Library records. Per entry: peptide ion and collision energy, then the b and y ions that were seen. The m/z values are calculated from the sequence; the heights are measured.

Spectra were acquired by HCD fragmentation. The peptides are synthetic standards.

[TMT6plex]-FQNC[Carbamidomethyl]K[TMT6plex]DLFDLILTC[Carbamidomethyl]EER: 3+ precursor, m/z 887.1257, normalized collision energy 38
Mz 175.119 Int 33.0 = y1
Mz 304.162 Int 34.0 = y2
Mz 377.239 Int 17.0 = b1
Mz 505.297 Int 11.0 = b2
Mz 568.818 Int 8.0 = b5(2+)
Mz 593.235 Int 7.0 = y4
Mz 619.340 Int 4.0 = b3
Mz 626.331 Int 82.0 = b6(2+)
Mz 682.873 Int 11.0 = b7(2+)
Mz 694.282 Int 16.0 = y5
Mz 756.408 Int 15.0 = b8(2+)
Mz 779.371 Int 5.0 = b4
Mz 807.367 Int 20.0 = y6
Mz 813.921 Int 100.0 = b9(2+)
Mz 870.463 Int 33.0 = b10(2+)
Mz 920.451 Int 11.0 = y7
Mz 927.005 Int 19.0 = b11(2+)
Mz 983.547 Int 7.0 = b12(2+)
Mz 1033.535 Int 31.0 = y8
Mz 1148.562 Int 8.0 = y9
Mz 1243.129 Int 6.0 = b16(2+)
Mz 1251.656 Int 21.0 = b6
Mz 1295.630 Int 5.0 = y10
Mz 1408.714 Int 9.0 = y11

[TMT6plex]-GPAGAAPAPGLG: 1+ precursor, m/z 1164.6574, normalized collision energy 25
Mz 287.192 Int 2.0 = b1
Mz 343.198 Int 11.0 = y4
Mz 455.282 Int 8.0 = b3
Mz 511.287 Int 9.0 = y6
Mz 512.303 Int 6.0 = b4
Mz 582.325 Int 6.0 = y7
Mz 583.340 Int 28.0 = b5
Mz 653.362 Int 1.0 = y8
Mz 654.377 Int 100.0 = b6
Mz 751.430 Int 5.0 = b7
Mz 822.467 Int 62.0 = b8
Mz 878.473 Int 9.0 = y11
Mz 976.541 Int 3.0 = b10
Mz 1089.625 Int 14.0 = b11

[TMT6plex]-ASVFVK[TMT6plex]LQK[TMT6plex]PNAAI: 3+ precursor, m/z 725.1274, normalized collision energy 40
Mz 132.102 Int 4.0 = y1
Mz 301.207 Int 50.0 = b1
Mz 388.239 Int 55.0 = b2
Mz 485.272 Int 27.0 = y5
Mz 487.308 Int 53.0 = b3
Mz 545.855 Int 54.0 = b6(2+)
Mz 602.397 Int 33.0 = b7(2+)
Mz 634.376 Int 100.0 = b4
Mz 666.426 Int 46.0 = b8(2+)
Mz 733.445 Int 43.0 = b5
Mz 770.503 Int 9.0 = y10(2+)
Mz 842.530 Int 30.0 = y6
Mz 844.037 Int 10.0 = y11(2+)
Mz 845.055 Int 8.0 = b9(2+)
Mz 893.582 Int 14.0 = b10(2+)
Mz 937.087 Int 10.0 = y13(2+)
Mz 970.588 Int 18.0 = y7
Mz 1083.672 Int 13.0 = y8
Mz 1090.703 Int 11.0 = b6
Mz 1203.786 Int 8.0 = b7

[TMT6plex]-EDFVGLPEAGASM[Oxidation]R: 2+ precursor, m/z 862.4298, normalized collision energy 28
Mz 175.119 Int 22.2 = y1
Mz 359.213 Int 22.2 = b1
Mz 474.240 Int 100.0 = b2
Mz 608.282 Int 22.2 = y6
Mz 621.308 Int 22.2 = b3
Mz 720.377 Int 33.3 = b4
Mz 777.398 Int 22.2 = b5
Mz 834.377 Int 33.3 = y8
Mz 890.482 Int 66.7 = b6
Mz 1004.483 Int 11.1 = y10
Mz 1116.578 Int 11.1 = b8
Mz 1187.615 Int 22.2 = b9
Mz 1250.620 Int 11.1 = y12

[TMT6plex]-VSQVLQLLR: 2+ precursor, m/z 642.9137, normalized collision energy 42
Mz 175.119 Int 82.0 = y1
Mz 288.203 Int 8.0 = y2
Mz 329.239 Int 29.0 = b1
Mz 401.287 Int 6.0 = y3
Mz 416.271 Int 11.0 = b2
Mz 529.346 Int 4.0 = y4
Mz 544.329 Int 32.0 = b3
Mz 642.430 Int 9.0 = y5
Mz 643.398 Int 100.0 = b4
Mz 741.498 Int 4.0 = y6
Mz 756.482 Int 19.0 = b5
Mz 869.557 Int 4.0 = y7
Mz 884.540 Int 18.0 = b6
Mz 956.589 Int 19.0 = y8
Mz 997.624 Int 4.0 = b7

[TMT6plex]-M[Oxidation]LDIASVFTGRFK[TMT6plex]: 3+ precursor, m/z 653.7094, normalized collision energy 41
Mz 368.737 Int 20.0 = y4(2+)
Mz 376.276 Int 64.0 = y1
Mz 377.206 Int 7.0 = b1
Mz 419.261 Int 11.0 = y5(2+)
Mz 492.795 Int 11.0 = y6(2+)
Mz 523.344 Int 65.0 = y2
Mz 542.329 Int 36.0 = y7(2+)
Mz 585.845 Int 20.0 = y8(2+)
Mz 605.317 Int 24.0 = b3
Mz 621.364 Int 31.0 = y9(2+)
Mz 677.906 Int 100.0 = y10(2+)
Mz 718.401 Int 14.0 = b4
Mz 735.419 Int 29.0 = y11(2+)
Mz 791.961 Int 42.0 = y12(2+)
Mz 837.514 Int 16.0 = y5
Mz 876.470 Int 10.0 = b6
Mz 984.583 Int 21.0 = y6
Mz 1170.683 Int 19.0 = y8
Mz 1241.720 Int 21.0 = y9
Mz 1583.845 Int 8.0 = b12